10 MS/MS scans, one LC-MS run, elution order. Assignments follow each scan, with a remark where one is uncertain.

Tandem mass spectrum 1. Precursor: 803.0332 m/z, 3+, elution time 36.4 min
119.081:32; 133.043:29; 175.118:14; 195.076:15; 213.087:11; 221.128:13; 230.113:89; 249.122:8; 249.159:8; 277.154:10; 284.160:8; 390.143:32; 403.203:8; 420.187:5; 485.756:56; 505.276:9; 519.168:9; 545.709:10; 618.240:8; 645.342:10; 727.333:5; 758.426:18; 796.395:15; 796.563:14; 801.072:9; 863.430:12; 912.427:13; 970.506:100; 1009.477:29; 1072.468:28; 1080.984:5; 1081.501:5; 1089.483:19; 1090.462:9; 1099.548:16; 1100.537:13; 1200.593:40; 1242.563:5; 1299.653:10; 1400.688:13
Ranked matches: {"TQC[+57.0215]PTC[+57.0215]C[+57.0215]VTVTEPDLKN[+0.9840]NRI": "30%", "TQC[+57.0215]PTC[+57.0215]C[+57.0215]VTVTEPDLKNN[+0.9840]RI": "25%"}
Ions assigned for the leading candidate:
* 133.043 = Imm-C(cam)
* 213.087 = b(2)-NH3
* 230.113 = b(2)
* 390.143 = b(3)
* 519.168 = C[+57.0215]PTC[+57.0215] internal
* 618.240 = PTC[+57.0215]C[+57.0215]V internal
* 1009.477 = y(17) 2+
* 1080.984 = y(18)-NH3 2+
* 1089.483 = y(18) 2+

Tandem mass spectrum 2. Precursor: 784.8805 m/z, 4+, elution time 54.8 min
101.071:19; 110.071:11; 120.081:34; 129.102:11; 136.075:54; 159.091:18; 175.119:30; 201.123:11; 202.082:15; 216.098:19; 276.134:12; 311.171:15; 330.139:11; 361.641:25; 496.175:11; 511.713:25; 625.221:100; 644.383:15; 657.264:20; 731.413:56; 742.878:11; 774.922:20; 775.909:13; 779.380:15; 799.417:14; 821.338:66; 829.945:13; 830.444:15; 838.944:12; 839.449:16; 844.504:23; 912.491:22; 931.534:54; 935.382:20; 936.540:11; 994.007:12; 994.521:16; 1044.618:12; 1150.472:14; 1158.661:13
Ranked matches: {"HQDDEPVNSQYFQTTSTNLSLSN[+0.9840]KIRI": "70%", "HQDDEPVNSQYFQTTSTN[+0.9840]LSLSNKIRI": "20%"}
Ions assigned for the leading candidate:
* 101.071 = Imm-Q
* 110.071 = Imm-H
* 120.081 = Imm-F
* 136.075 = Imm-Y
* 201.123 = LS internal
* 202.082 = NS internal
* 216.098 = SQ internal
* 276.134 = FQ internal
* 311.171 = PVN internal
* 330.139 = NSQ internal
* 361.641 = b(6) 2+
* 496.175 = b(4)
* 511.713 = b(9) 2+
* 625.221 = b(5)
* 657.264 = b(11) 2+
* 774.922 = y(14) 2+
* 821.338 = b(7)
* 829.945 = y(15)-H2O 2+
* 830.444 = y(15)-NH3 2+
* 838.944 = y(15) 2+
* 839.449 = y(15) 2+ isotope
* 844.504 = y(7)
* 912.491 = y(16) 2+
* 931.534 = y(8)
* 935.382 = b(8)
* 994.007 = y(17) 2+
* 1044.618 = y(9)
* 1150.472 = b(10)
* 1158.661 = y(10)

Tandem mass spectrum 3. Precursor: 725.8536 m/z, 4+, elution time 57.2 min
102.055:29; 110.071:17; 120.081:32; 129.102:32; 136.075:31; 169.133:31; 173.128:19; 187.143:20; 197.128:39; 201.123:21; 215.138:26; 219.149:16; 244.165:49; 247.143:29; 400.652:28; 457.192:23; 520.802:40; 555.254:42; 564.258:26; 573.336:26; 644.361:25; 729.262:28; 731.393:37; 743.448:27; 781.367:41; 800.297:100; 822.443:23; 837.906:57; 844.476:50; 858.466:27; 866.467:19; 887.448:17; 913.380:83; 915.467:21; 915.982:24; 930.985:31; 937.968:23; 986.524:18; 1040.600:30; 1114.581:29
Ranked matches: {"HSQC[+57.0215]SEAIITVLC[+57.0215]GTEGAQDGLSKPKN": "90%"}
Ions assigned:
* 102.055 = Imm-E
* 110.071 = Imm-H
* 173.128 = TV-CO internal
* 187.143 = IT-CO internal
* 197.128 = IT-H2O internal
* 201.123 = TV internal
* 215.138 = IT internal
* 400.652 = b(7) 2+
* 457.192 = b(8) 2+
* 555.254 = b(10)-H2O 2+
* 564.258 = b(10) 2+
* 573.336 = y(5)
* 729.262 = b(6)
* 743.448 = y(7)
* 781.367 = y(15) 2+
* 800.297 = b(7)
* 837.906 = y(16) 2+
* 858.466 = y(8)
* 887.448 = y(17) 2+
* 913.380 = b(8)
* 937.968 = y(18) 2+
* 986.524 = y(9)
* 1114.581 = y(11)

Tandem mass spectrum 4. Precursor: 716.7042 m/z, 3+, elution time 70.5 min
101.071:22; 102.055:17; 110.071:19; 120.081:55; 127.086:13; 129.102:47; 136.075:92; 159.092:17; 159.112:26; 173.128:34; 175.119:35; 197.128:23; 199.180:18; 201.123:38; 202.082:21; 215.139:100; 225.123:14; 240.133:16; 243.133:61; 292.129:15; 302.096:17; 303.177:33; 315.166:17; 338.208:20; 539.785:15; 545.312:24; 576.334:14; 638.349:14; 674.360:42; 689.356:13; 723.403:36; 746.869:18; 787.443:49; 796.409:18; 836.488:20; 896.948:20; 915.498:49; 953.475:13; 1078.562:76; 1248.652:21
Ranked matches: {"ELLSNVDEGIYQ[+0.9840]LEKGARL": "55%"}
Ions assigned:
* 102.055 = a(1)
* 136.075 = Imm-Y
* 215.139 = a(2)
* 225.123 = b(2)-H2O
* 243.133 = b(2)
* 302.096 = DEG internal
* 315.166 = LSN internal
* 338.208 = b(3)-H2O
* 638.349 = b(6)-H2O
* 796.409 = y(14) 2+
* 896.948 = y(16) 2+

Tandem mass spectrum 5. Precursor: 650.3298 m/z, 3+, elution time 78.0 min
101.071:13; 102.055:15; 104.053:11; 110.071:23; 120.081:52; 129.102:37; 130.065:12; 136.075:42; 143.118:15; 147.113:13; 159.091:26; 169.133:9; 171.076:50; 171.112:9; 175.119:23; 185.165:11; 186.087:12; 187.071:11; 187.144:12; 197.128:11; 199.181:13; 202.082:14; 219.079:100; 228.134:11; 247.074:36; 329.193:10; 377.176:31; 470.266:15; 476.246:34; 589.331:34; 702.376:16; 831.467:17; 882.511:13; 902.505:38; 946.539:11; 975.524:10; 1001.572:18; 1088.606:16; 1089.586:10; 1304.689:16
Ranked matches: {"DMEGLVDTSVAKIVSDRN": "90%"}
Ions assigned:
* 102.055 = Imm-E
* 104.053 = Imm-M
* 219.079 = a(2)
* 247.074 = b(2)
* 702.376 = y(13) 2+
* 831.467 = y(7)
* 902.505 = y(8)
* 1001.572 = y(9)
* 1088.606 = y(10)
* 1304.689 = y(12)

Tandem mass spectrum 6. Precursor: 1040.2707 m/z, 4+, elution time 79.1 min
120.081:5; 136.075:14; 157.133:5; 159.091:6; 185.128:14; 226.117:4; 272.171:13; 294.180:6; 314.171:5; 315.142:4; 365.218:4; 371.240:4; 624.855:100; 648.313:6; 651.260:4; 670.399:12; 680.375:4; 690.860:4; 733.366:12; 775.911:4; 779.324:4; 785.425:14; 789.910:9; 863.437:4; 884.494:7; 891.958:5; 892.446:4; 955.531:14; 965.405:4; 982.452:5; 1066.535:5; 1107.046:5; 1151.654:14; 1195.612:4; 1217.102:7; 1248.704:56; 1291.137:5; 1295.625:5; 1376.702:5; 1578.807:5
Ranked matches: {"LAEPQLREENDLGLFGYWQTEEYQPPVAVDGKVPRN": "90%"}
Ions assigned:
* 120.081 = Imm-F
* 136.075 = Imm-Y
* 157.133 = a(2)
* 159.091 = Imm-W
* 185.128 = b(2)
* 226.117 = PQ internal
* 294.180 = PPV internal
* 314.171 = b(3)
* 315.142 = WQ internal
* 365.218 = PPVA internal
* 624.855 = y(12) 2+
* 648.313 = b(11) 2+
* 670.399 = y(6)
* 680.375 = y(13)-NH3 2+
* 733.366 = b(13) 2+
* 785.425 = y(7)
* 789.910 = b(14) 2+
* 863.437 = b(15) 2+
* 884.494 = y(8)
* 891.958 = b(16) 2+
* 955.531 = y(9)
* 1107.046 = y(19) 2+
* 1151.654 = y(11)
* 1217.102 = y(21) 2+
* 1248.704 = y(12)
* 1295.625 = b(11)
* 1578.807 = b(14)

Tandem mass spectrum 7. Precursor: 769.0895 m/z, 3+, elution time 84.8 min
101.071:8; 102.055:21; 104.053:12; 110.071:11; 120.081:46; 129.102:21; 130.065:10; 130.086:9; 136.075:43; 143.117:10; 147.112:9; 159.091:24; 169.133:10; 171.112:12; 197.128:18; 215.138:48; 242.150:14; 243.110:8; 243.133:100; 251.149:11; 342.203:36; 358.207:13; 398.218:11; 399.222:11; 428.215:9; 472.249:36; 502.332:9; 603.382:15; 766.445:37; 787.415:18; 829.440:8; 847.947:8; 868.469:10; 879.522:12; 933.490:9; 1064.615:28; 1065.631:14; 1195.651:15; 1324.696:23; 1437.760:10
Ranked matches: {"LEVVGLEGAIEMGQIYTKLKN": "99%"}
Ions assigned:
* 101.071 = Imm-Q
* 102.055 = Imm-E
* 104.053 = Imm-M
* 136.075 = Imm-Y
* 143.117 = GL-CO internal
* 171.112 = GL internal
* 215.138 = a(2)
* 242.150 = QI internal
* 243.133 = b(2)
* 342.203 = b(3)
* 399.222 = VGLE internal
* 502.332 = y(4)
* 603.382 = y(5)
* 766.445 = y(6)
* 847.947 = y(15) 2+
* 868.469 = b(9)
* 879.522 = y(7)
* 1064.615 = y(9)
* 1195.651 = y(10)
* 1324.696 = y(11)
* 1437.760 = y(12)

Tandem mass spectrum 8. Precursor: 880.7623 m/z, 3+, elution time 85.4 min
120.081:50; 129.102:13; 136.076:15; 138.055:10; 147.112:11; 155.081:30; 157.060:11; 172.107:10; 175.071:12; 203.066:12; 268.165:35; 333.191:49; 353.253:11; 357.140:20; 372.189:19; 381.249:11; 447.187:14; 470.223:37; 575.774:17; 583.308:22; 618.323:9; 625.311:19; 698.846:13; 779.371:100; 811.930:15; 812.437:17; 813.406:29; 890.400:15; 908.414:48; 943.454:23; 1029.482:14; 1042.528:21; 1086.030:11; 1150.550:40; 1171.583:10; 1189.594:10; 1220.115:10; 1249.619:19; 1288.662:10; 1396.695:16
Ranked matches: {"SDPGLLTNTMDVFVKEPSFDWKN": "90%"}
Ions assigned:
* 120.081 = Imm-F
* 175.071 = a(2)
* 203.066 = b(2)
* 268.165 = PGL internal
* 357.140 = b(4)
* 381.249 = PGLL internal
* 447.187 = TMDV internal
* 470.223 = b(5)
* 575.774 = y(9) 2+
* 583.308 = b(6)
* 625.311 = y(10) 2+
* 698.846 = y(11) 2+
* 813.406 = y(21) 3+
* 1029.482 = y(17) 2+
* 1086.030 = y(18) 2+
* 1150.550 = y(9)
* 1249.619 = y(10)
* 1396.695 = y(11)

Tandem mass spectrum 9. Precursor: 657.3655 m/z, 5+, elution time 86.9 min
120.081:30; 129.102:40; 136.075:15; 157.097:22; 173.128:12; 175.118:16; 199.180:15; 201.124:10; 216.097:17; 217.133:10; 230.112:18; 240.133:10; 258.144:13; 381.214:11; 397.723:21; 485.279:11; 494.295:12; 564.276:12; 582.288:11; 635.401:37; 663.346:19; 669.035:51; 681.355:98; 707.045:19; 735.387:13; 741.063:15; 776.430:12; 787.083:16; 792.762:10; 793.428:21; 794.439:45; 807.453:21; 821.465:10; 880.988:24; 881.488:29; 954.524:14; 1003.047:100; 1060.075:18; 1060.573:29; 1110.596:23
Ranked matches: {"TQAPPSVILGVTNPFFAKTLQ[+0.9840]HWPHIIRI": "90%"}
Ions assigned:
* 120.081 = Imm-F
* 129.102 = GV-CO internal
* 157.097 = GV internal
* 216.097 = TN internal
* 230.112 = b(2)
* 240.133 = GVT-H2O internal
* 258.144 = GVT internal
* 494.295 = PPSVI internal
* 564.276 = b(6)-H2O
* 582.288 = b(6)
* 663.346 = b(7)-H2O
* 669.035 = y(16) 3+
* 681.355 = b(7)
* 707.045 = y(17) 3+
* 776.430 = b(8)-H2O
* 792.762 = y(20) 3+
* 794.439 = b(8)
* 807.453 = y(13) 2+
* 880.988 = y(14) 2+
* 881.488 = y(14) 2+ isotope
* 954.524 = y(15) 2+
* 1003.047 = y(16) 2+
* 1060.075 = y(17) 2+
* 1060.573 = y(17) 2+ isotope
* 1110.596 = y(18) 2+

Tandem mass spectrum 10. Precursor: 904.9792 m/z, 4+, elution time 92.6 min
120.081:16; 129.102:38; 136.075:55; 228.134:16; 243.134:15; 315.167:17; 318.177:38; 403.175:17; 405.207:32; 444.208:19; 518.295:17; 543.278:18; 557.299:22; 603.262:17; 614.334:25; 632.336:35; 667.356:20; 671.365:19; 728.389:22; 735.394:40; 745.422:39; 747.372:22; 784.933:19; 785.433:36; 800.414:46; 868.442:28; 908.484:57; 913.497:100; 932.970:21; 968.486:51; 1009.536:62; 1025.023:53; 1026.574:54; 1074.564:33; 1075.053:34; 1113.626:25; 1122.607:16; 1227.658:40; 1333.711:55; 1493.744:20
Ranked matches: {"KLELSDNIISGGLEVLAEKC[+57.0215]PN[+0.9840]LTYLNLSGNKI": "85%"}
Ions assigned:
* 136.075 = Imm-Y
* 228.134 = NI internal
* 243.134 = LE internal
* 315.167 = NLS internal
* 518.295 = y(5)
* 614.334 = b(12) 2+
* 667.356 = y(12)-NH3 2+
* 728.389 = y(7)-NH3
* 735.394 = b(14) 2+
* 745.422 = y(7)
* 784.933 = b(15) 2+
* 785.433 = b(15) 2+ isotope
* 800.414 = b(7)
* 868.442 = y(15) 2+
* 913.497 = b(8)
* 932.970 = y(16) 2+
* 968.486 = y(17) 2+
* 1025.023 = y(18) 2+
* 1026.574 = b(9)
* 1074.564 = y(19) 2+
* 1113.626 = b(10)
* 1122.607 = y(10)
* 1227.658 = b(12)
* 1333.711 = y(12)-NH3

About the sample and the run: This sample is of Homo sapiens origin. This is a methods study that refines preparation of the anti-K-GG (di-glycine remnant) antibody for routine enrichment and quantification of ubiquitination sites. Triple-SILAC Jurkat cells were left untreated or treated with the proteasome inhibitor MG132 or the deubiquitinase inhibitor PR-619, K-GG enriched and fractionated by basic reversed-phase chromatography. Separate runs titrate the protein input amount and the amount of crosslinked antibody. Experimental condition: extract: K-GG peptide immunoprecipitation; dose: 15 mg protein input. Fragment ions were generated by HCD.